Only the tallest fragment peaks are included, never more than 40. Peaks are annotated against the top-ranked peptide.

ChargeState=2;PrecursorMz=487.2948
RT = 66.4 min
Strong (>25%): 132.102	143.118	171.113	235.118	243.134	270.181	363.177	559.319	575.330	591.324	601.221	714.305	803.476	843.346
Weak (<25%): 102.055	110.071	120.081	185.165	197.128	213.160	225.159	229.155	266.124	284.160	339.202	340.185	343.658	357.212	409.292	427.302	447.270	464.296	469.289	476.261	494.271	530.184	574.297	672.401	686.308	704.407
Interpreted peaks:
a2: 143.118
y5: 591.324
int(PHQ): 363.177
int(PH): 235.118
b2: 171.113
y7: 803.476
b3: 270.181
y1: 132.102
y6: 704.407
int(VL-CO): 185.165
y4-H2O: 476.261
int(HQ): 266.124
y4: 494.271
y3-H2O: 339.202
y2: 229.155
int(VL): 213.160
y3: 357.212
y3-NH3: 340.185
y5-NH3: 574.297
int(VLPH): 447.270
imm. H: 110.071
Matches: {"AVVLPHQPL": "99%"}
Molecular formula: C46H76N12O11
Calculated mass: 972.5757 Da
Precursor error: -0.6 ppm
Backbone bonds with an ion: 7 of 8
Protein match: POU domain class 2-associating factor 1 (POU2AF1, Q16633)
Protein positions: 49-57

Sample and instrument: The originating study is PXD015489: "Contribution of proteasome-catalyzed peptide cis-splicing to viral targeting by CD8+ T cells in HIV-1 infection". The sample derives from Homo sapiens. Sample conditions: strain: CD4.221 HLA-C*03:03 transfectant; material: B cell line cells; treatment: HIV-1 NL4-3 infection; extract: HLA class I-bound peptides (W6/32 immunoprecipitation). Enzyme field: none; sample not digested. Measured on Orbitrap Fusion Lumos.